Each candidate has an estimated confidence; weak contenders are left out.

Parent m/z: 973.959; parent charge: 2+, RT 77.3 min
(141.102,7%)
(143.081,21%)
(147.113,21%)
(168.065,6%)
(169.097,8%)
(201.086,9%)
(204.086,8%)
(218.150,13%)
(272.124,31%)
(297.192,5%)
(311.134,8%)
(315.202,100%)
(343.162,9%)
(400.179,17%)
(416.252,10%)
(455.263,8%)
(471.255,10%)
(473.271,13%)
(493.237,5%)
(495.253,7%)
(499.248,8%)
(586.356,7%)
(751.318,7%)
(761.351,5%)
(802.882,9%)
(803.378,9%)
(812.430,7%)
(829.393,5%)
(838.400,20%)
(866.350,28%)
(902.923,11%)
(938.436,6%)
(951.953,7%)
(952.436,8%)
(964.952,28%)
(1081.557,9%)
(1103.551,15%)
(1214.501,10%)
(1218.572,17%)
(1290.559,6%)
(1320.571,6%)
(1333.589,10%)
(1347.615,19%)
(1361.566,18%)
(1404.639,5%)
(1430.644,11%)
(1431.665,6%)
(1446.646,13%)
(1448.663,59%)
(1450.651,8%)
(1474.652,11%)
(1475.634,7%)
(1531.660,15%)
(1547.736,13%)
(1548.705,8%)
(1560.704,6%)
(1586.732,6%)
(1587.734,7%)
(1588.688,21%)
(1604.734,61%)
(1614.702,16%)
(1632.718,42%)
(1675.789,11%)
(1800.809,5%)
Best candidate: AAEAGVTEDQYGFLGTPAK with a sodium ion in place of a proton (+21.982 Da) (unlocalised) (confidence 90%)
Protein: Microtubule-associated protein 1B (Map1b, P15205); Residues: 1046-1064; Organism: Rattus norvegicus; Neutral mass: 1945.903 Da
Peak annotations:
(141.102,7%) [int(PA-CO)]
(143.081,21%) [b2]
(147.113,21%) [y1]
(168.065,6%) [n/a]
(169.097,8%) [int(PA)]
(201.086,9%) [int(AE)]
(204.086,8%) [n/a]
(218.150,13%) [y2]
(272.124,31%) [b3]
(297.192,5%) [y3-H2O]
(311.134,8%) [n/a]
(315.202,100%) [y3]
(343.162,9%) [b4]
(400.179,17%) [b5]
(416.252,10%) [y4]
(455.263,8%) [y5-H2O]
(471.255,10%) [a6]
(473.271,13%) [y5]
(493.237,5%) [n/a]
(495.253,7%) [n/a]
(499.248,8%) [b6]
(586.356,7%) [y6]
(751.318,7%) [b8]
(761.351,5%) [n/a]
(802.882,9%) [y15++]
(803.378,9%) [y15++ 13C]
(812.430,7%) [n/a]
(829.393,5%) [y16-H2O++]
(838.400,20%) [y16++]
(866.350,28%) [b9]
(902.923,11%) [y17++]
(938.436,6%) [y18++]
(951.953,7%) [n/a]
(952.436,8%) [n/a]
(964.952,28%) [p-H2O++]
(1081.557,9%) [y10]
(1103.551,15%) [n/a]
(1214.501,10%) [b12]
(1218.572,17%) [n/a]
(1290.559,6%) [n/a]
(1320.571,6%) [n/a]
(1333.589,10%) [n/a]
(1347.615,19%) [y12]
(1361.566,18%) [b13]
(1404.639,5%) [n/a]
(1430.644,11%) [y13-H2O]
(1431.665,6%) [n/a]
(1446.646,13%) [a14]
(1448.663,59%) [y13]
(1450.651,8%) [n/a]
(1474.652,11%) [b14]
(1475.634,7%) [n/a]
(1531.660,15%) [b15]
(1547.736,13%) [y14]
(1548.705,8%) [n/a]
(1560.704,6%) [n/a]
(1586.732,6%) [y15-H2O]
(1587.734,7%) [y15-NH3]
(1588.688,21%) [n/a]
(1604.734,61%) [y15]
(1614.702,16%) [b16-H2O]
(1632.718,42%) [b16]
(1675.789,11%) [y16]
(1800.809,5%) [b18]

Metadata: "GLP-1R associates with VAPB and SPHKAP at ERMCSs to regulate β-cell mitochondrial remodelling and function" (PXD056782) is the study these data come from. The biological material was derived from Rattus norvegicus. Anti-FLAG bead pull-down of SNAP/FLAG-hGLP-1R from INS-1 832/3 lysates; on-bead trypsin digestion in 1 M urea, C18 desalting; nano-LC on 75 cm C18 column, 90 min gradient; Q Exactive positive-mode DDA top-12 HCD. Sample conditions: material: beta cell line (insulinoma cells); extract: anti-FLAG co-immunoprecipitate, on-bead tryptic digest. The protein sample was treated with trypsin for digestion. Recorded with HCD fragmentation (instrument: Q Exactive).